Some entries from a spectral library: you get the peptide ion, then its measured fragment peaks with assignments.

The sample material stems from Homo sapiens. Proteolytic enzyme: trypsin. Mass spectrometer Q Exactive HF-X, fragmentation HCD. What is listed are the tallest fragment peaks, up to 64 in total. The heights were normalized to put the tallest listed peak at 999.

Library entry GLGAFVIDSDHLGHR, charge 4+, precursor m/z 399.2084
110.071 300 imm H
120.081 999 imm F
129.066 50 internal GA
129.102 82
130.065 78
130.086 42
143.118 721 a2
147.113 55
171.113 176 b2
175.071 48
175.119 319 y1
185.165 105
191.117 46
197.128 60
201.123 70 internal ID-CO
215.138 65
219.149 158 internal FV-CO
220.368 51
228.133 94 b3
229.117 62 internal ID
231.112 50
243.133 43
247.143 59 internal FV
271.176 56 a4
276.133 126 internal GAF
290.164 71
294.179 49
299.171 92 b4
310.174 233 y5++
312.175 47 y2
330.180 45
333.155 67
340.122 43 internal SDH
344.195 53
367.685 43 y6++
369.198 349 y3
375.720 44
384.729 62
401.215 46
402.196 53 y7-H2O++
411.204 226 y7++
418.245 115 a5
427.158 49
441.269 91
446.239 81 b5
455.152 67 internal DSDH
459.711 100 y8-H2O++
468.717 563 y8++
482.281 270 y4
513.313 95
514.803 68
516.248 44 y9-H2O++
517.311 40
525.258 312 y9++
556.273 87
568.236 64
574.794 63 y10++
619.342 111 y5
631.384 45
685.317 94
734.353 41
768.443 41
821.390 51
936.426 106 y8
ID confidence: secure, 99%

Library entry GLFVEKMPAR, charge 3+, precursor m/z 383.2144
81.347 23
84.045 62 imm E-H2O
84.081 124 imm K-NH3
86.097 683 imm L/I
88.040 31
102.055 97 imm E
104.053 94 imm M
105.033 28
107.571 24
110.072 146
115.276 31
120.081 839 imm F
120.091 40
126.863 24
126.882 29
127.002 23
129.102 338
130.087 25
136.076 76
140.997 24
143.118 999 a2
146.027 45
147.113 53
156.078 24
158.093 41 y1-NH3
171.113 186 b2
172.107 43 y3++
173.129 32
175.119 241 y1
197.129 28
198.251 27
201.123 76
219.149 410 internal FV-CO
221.524 42
225.880 26
229.116 46 y4-NH3++
240.135 123
246.155 27 y2
247.144 101 internal FV
259.141 27
259.334 23
262.163 32
288.202 69
294.179 24
300.189 25
301.674 55 y5++
318.177 29 b3
326.180 27 y3-NH3
343.208 333 y3
346.676 40
352.997 23
353.174 27
357.192 103 y6-H2O++
366.196 46 y6++
389.184 27 internal EKM
415.730 79 y7++
474.248 169 y4
489.265 149 y8++
491.720 60
500.232 28
507.464 24
602.346 156 y5
603.336 37
731.386 221 y6
ID confidence: secure, 99%